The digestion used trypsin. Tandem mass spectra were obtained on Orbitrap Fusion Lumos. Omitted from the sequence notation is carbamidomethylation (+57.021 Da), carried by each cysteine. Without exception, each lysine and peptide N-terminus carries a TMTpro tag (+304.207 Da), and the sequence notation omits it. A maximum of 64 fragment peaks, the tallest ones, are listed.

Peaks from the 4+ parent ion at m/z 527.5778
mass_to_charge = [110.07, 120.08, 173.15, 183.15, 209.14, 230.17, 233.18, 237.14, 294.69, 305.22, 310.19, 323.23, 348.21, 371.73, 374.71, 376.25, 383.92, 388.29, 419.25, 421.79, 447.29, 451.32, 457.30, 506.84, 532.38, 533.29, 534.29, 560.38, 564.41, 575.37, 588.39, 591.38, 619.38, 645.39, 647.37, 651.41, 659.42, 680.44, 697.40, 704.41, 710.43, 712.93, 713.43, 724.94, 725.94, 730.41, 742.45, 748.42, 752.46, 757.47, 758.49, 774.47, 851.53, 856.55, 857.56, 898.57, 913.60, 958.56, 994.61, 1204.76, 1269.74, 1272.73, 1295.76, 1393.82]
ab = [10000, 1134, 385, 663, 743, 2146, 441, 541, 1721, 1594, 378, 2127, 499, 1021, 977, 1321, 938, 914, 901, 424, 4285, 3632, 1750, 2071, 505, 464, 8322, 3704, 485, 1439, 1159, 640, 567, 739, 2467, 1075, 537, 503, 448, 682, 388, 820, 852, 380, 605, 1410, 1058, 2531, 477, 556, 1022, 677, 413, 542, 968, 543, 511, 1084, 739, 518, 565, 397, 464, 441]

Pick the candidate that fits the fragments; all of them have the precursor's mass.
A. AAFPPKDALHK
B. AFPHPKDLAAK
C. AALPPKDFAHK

C, that is, AALPPKDFAHK. Number of matched b and y ions: 6 for A, 2 for B and 10 for C.

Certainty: firm
Peak annotations: 451.32 (y1), 588.39 (y2), 294.69 (y2++), 659.42 (y3), 725.94 (y7++), 774.47 (y8++), 376.25 (b1), 447.29 (b2), 560.38 (b3), 651.41 (b7++), 532.38 (a3), 645.39 (int(PKD)), 742.45 (int(PPKD)), 110.07 (imm H), 120.08 (imm F), 305.22 (whole tag)